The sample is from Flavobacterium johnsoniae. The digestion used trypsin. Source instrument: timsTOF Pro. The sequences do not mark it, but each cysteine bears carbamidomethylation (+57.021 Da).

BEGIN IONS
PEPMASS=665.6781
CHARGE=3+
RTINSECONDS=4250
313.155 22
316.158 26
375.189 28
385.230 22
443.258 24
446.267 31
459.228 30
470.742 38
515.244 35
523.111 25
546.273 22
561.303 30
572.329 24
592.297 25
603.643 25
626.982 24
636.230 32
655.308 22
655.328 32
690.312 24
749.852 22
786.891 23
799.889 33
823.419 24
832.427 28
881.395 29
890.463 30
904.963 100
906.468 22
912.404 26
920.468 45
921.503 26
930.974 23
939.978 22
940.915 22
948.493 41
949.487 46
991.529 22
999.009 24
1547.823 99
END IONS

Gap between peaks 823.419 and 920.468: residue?
Here the gap is 97.049, a match for proline (P) with its residue mass of 97.053.

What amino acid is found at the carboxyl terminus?
K (lysine).

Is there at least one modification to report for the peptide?
No modification to report.

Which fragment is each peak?
m/z 446.27: y4
m/z 823.42: y7 +FTE
m/z 920.47: y8 +P
m/z 991.53: y9 +A
m/z 1547.82: y14
m/z 904.96: y16^2+ +FN
m/z 603.64: y16^3+
m/z 948.49: y17^2+ +S
m/z 561.30: b5
m/z 890.46: b8 +TLD
m/z 939.98: y17-NH3^2+

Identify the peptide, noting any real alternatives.
VSFNLTLDNAPFTEGNKK
P(correct): 0.99